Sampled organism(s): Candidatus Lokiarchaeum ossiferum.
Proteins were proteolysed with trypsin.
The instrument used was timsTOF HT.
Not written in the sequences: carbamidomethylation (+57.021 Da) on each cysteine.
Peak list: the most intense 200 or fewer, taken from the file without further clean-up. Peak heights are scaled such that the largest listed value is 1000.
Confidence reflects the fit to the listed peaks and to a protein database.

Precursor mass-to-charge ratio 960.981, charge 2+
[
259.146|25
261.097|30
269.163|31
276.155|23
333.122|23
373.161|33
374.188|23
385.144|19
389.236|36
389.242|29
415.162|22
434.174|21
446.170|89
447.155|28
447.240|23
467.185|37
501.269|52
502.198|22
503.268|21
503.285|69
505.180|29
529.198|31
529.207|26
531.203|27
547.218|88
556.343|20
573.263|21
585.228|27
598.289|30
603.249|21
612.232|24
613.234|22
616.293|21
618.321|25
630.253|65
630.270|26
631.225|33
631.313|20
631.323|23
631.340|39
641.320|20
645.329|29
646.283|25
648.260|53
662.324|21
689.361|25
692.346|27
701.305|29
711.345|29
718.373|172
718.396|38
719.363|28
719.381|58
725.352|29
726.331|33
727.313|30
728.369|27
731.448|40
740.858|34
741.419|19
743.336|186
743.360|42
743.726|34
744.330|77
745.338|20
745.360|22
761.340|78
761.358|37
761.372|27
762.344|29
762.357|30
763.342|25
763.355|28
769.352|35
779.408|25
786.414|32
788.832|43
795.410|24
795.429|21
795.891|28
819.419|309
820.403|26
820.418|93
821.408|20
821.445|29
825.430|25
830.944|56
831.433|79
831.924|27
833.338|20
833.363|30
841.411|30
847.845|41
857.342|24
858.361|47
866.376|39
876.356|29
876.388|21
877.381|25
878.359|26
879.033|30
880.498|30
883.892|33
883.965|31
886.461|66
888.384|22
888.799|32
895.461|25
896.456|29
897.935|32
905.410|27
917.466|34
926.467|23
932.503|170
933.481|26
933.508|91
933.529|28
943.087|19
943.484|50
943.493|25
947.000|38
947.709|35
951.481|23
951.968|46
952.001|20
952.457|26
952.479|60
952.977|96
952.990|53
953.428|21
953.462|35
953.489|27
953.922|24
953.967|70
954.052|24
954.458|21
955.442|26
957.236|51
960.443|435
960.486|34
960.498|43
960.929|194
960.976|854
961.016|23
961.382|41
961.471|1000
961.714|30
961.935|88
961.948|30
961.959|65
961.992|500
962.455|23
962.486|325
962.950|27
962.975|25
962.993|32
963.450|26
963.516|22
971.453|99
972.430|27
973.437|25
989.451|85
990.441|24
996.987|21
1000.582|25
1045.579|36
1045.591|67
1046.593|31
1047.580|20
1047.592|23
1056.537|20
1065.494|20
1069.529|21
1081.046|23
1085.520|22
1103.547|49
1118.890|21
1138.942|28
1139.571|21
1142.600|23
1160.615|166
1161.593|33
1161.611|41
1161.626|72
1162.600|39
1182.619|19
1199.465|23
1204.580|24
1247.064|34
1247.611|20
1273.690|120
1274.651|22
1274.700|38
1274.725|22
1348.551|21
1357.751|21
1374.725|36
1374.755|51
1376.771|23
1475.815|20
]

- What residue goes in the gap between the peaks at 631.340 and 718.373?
  The gap is 87.033, which matches serine (S), residue mass 87.032.

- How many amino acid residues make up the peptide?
  Residues: 17.

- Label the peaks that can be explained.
  276.155 y(2); 389.242 y(3); 446.170 b(4); 503.285 y(4); 529.207 b(5)-H2O; 547.218 b(5); 630.253 b(6)-H2O; 631.340 y(5); 648.260 b(6); 718.373 y(6); 719.381 y(6) isotope; 743.336 b(7)-H2O; 744.330 b(7)-NH3; 745.338 b(7)-NH3 isotope; 761.358 b(7); 762.357 b(7) isotope; 763.355 b(7) 2nd isotope; 786.414 y(14)-H2O^2+; 795.429 y(14)^2+; 819.419 y(7); 820.418 y(7) isotope; 830.944 y(15)^2+; 858.361 b(8)-H2O; 876.388 b(8); 886.461 y(16)-H2O^2+; 895.461 y(16)^2+; 932.503 y(8); 933.508 y(8) isotope; 951.968 precursor-H2O^2+; 952.479 precursor-NH3^2+; 952.977 precursor-NH3^2+ isotope; 960.976 precursor^2+; 961.471 a(9); 971.453 b(9)-H2O; 972.430 b(9)-NH3; 973.437 b(9)-NH3 isotope; 989.451 b(9); 1045.591 y(9); 1046.593 y(9) isotope; 1047.592 y(9) 2nd isotope; 1085.520 b(10)-NH3; 1142.600 y(10)-H2O; 1160.615 y(10); 1161.611 y(10) isotope; 1161.626 y(10) isotope; 1273.690 y(11); 1274.700 y(11) isotope; 1374.755 y(12); 1475.815 y(13)

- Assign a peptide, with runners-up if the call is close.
  MEANTTIDILTSQNIEK, confident

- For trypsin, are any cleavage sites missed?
  The peptide contains none.

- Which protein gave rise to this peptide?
  Uncharacterized protein (NEF87_000605, A0ABY6HLE5), residues 56 to 72.